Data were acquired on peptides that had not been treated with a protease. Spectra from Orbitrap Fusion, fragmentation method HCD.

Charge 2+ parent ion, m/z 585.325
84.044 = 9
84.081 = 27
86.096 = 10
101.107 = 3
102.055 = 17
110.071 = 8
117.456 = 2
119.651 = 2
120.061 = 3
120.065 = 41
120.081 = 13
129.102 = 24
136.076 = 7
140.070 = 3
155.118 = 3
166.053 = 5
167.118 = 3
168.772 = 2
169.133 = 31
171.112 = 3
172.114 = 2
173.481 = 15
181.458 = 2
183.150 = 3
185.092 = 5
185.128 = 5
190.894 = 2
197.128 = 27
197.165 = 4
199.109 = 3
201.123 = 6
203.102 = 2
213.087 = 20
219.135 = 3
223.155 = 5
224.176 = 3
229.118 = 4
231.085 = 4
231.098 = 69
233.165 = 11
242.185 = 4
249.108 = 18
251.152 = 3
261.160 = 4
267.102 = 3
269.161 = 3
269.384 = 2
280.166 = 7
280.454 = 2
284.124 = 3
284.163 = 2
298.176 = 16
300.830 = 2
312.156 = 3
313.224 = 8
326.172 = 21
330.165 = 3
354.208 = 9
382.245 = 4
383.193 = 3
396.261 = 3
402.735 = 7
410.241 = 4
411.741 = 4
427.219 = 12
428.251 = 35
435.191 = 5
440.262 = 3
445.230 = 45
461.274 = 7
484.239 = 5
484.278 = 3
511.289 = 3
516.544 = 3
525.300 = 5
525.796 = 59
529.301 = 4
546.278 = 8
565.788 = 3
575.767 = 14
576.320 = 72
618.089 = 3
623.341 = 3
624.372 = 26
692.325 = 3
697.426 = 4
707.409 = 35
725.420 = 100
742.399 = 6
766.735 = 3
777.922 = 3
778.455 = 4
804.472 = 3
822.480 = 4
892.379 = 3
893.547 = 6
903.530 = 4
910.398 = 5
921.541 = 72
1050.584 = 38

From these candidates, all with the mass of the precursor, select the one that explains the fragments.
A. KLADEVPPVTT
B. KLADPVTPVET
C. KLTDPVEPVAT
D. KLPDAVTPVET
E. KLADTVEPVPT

Best fit: B
The number of matched b and y ions is 7 for A, 17 for B, 4 for C, 14 for D and 8 for E.

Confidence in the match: firm, 99%
Assigned peaks: 84.044 is immonium E-H2O, 84.081 is immonium K-NH3, 86.096 is immonium L/I, 101.107 is a1, 102.055 is y1-H2O, 120.065 is y1, 169.133 is internal PV-CO, 171.112 is internal TP-CO, 185.092 is internal DP-CO, 185.128 is internal LA, 197.128 is internal PV, 199.109 is internal TP, 201.123 is internal VT, 213.087 is internal DP, 224.176 is b2-H2O, 229.118 is internal VE, 231.098 is y2-H2O, 242.185 is b2, 249.108 is y2, 280.166 is internal PVT-H2O, 284.124 is internal ADP, 298.176 is internal PVT, 312.156 is internal DPV, 313.224 is b3, 326.172 is internal PVE, 330.165 is y3-H2O, 354.208 is b7-H2O^2+, 383.193 is internal ADPV, 402.735 is b8-H2O^2+, 410.241 is b4-H2O, 411.741 is b8^2+, 427.219 is y4-H2O, 428.251 is b4, 445.230 is y4, 461.274 is b9^2+, 525.300 is b5, 525.796 is b10^2+, 546.278 is y5, 576.320 is p-H2O^2+, 623.341 is internal PVTPVE, 624.372 is b6, 697.426 is a7, 707.409 is b7-H2O, 725.420 is b7, 742.399 is y7, 822.480 is b8, 893.547 is a9, 903.530 is b9-H2O, 921.541 is b9, 1050.584 is b10